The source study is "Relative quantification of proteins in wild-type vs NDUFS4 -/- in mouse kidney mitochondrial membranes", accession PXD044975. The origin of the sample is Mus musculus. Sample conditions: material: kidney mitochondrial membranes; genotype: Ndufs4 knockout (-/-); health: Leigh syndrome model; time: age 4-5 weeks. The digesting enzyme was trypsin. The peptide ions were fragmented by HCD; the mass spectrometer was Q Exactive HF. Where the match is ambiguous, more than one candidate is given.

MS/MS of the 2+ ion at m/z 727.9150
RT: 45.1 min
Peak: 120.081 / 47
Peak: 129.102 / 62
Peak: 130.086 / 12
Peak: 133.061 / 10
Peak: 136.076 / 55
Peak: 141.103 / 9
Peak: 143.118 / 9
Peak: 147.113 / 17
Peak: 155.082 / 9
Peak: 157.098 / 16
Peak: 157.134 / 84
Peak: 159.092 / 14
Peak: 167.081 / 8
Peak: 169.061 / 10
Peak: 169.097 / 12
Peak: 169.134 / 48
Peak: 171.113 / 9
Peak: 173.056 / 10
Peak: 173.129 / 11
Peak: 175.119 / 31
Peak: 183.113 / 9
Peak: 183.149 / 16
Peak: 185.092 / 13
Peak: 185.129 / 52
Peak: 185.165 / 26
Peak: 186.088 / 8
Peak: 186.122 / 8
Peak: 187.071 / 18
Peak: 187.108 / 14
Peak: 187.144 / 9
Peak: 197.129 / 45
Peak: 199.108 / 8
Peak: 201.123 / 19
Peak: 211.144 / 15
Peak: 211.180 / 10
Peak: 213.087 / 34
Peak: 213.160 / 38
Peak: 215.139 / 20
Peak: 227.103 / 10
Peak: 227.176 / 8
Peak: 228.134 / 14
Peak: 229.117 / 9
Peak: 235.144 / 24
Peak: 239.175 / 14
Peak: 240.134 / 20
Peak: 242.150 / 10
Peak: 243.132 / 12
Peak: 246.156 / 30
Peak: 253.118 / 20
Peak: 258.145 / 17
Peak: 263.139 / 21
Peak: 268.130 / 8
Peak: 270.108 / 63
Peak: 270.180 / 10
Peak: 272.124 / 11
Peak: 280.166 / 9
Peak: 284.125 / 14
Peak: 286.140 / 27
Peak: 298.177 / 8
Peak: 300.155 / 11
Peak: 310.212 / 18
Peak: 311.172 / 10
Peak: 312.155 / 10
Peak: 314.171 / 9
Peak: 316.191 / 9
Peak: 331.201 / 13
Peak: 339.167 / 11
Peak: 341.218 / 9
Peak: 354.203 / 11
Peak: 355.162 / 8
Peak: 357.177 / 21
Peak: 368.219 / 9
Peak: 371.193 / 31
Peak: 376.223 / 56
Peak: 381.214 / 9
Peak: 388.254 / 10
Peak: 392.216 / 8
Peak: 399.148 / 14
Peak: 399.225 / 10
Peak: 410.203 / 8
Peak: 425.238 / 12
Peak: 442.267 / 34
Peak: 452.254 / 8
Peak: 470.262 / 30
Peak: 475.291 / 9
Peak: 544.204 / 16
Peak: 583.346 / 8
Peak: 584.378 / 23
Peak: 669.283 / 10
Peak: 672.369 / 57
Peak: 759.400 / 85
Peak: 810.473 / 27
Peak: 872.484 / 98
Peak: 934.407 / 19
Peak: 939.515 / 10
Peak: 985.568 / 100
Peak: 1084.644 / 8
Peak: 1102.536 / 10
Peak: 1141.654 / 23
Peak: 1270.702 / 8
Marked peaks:
157.134  a2
175.119  y1
185.129  b2
246.156  y2
268.130  int. EGV-18
270.180  int. GVI
272.124  int. SPS
280.166  int. LSP-18
286.140  int. EGV
298.177  int. LSP
300.155  int. LEG
314.171  b3
371.193  b4
399.225  int. LEGV
442.267  a5
452.254  b5-18
470.262  b5
583.346  b6
672.369  y6
759.400  y7
872.484  y8
985.568  y9
1084.644  y10
1141.654  y11
1270.702  y12
Proposed peptides:
#1 ALEGVILSPSLEAR: very high
Mods: none
Chemical formula: C64H111N17O21
Theoretical neutral mass: 1453.8140 Da
Precursor mass error: +1.0 ppm
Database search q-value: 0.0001
Organism: Mus musculus
Precursor neutral mass: 1453.815 Da
Stretches of unproven order: A1-L2, P9-E12